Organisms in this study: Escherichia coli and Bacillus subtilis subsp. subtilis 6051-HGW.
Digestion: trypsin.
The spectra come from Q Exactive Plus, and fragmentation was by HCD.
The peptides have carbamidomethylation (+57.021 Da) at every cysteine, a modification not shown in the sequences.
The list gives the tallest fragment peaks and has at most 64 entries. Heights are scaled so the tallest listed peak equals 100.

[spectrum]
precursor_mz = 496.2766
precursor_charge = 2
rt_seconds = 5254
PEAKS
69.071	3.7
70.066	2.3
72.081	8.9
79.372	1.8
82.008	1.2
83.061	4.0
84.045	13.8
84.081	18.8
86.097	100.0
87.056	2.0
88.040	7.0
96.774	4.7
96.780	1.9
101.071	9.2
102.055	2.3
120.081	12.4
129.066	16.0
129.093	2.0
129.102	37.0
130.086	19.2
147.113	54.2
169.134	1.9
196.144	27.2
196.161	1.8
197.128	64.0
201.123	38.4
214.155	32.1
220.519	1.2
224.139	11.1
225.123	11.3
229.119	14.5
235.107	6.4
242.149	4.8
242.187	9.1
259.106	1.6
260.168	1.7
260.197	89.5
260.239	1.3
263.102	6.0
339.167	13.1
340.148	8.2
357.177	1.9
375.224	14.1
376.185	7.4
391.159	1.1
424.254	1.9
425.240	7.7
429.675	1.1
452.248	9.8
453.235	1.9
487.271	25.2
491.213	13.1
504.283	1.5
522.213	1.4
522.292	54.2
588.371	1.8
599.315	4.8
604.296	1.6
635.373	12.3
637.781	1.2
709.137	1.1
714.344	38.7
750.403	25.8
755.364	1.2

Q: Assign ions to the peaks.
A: 86.10: imm. L/I; 260.20: y2; 147.11: y1; 522.29: y4; 714.34: b6-H2O; 201.12: internal-ID-CO; 129.10: y1-H2O; 214.16: a2; 750.40: y6; 487.27: precursor-H2O²⁺; 130.09: y1-NH3; 84.08: imm. K-NH3; 229.12: internal-ID; 375.22: y3; 84.05: imm. Q-NH3; 491.21: internal-DIFD; 339.17: b3-H2O; 120.08: imm. F; 635.37: y5; 225.12: b2-NH3; 224.14: b2-H2O; 452.25: b4-H2O; 101.07: a1; 242.19: y2-H2O; 340.15: b3-NH3; 376.19: internal-DIF; 88.04: imm. D; 235.11: internal-FD-CO; 263.10: internal-FD; 242.15: b2; 599.32: b5-H2O; 357.18: b3; 453.24: b4-NH3; 504.28: y4-H2O

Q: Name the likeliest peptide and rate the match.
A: QIDIFDIK, probability 99%